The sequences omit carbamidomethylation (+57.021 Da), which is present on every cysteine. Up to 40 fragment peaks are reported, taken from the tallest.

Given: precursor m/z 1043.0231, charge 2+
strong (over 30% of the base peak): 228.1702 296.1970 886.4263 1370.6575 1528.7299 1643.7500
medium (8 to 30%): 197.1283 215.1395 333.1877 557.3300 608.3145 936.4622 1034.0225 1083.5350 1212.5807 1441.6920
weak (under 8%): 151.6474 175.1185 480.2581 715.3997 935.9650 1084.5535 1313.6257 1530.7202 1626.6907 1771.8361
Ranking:
- LTVKDSAGTESSTTVQFSAR [99%]
Error: -3.3 ppm
Share of listed intensity explained: 94%
Residues the ladder does not order: L1-T2, S11-V15, S18-A19
Fragment ions:
175.1185,y1
197.1283,b2-H2O
215.1395,b2
228.1702,int VK
296.1970,b3-H2O
333.1877,y3
480.2581,y4
557.3300,b5
608.3145,y5
715.3997,b7
886.4263,y17 2+
935.9650,y18 2+
1034.0225,prec-H2O 2+
1083.5350,y10
1212.5807,y11
1313.6257,y12
1370.6575,y13
1441.6920,y14
1528.7299,y15
1643.7500,y16
1771.8361,y17

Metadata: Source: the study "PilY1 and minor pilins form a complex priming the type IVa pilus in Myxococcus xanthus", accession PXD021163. Sample organism: Myxococcus xanthus DK 1622. Sample details: strain: DK1622 derivative. Digestion of the proteins employed trypsin. Instrument | Q Exactive.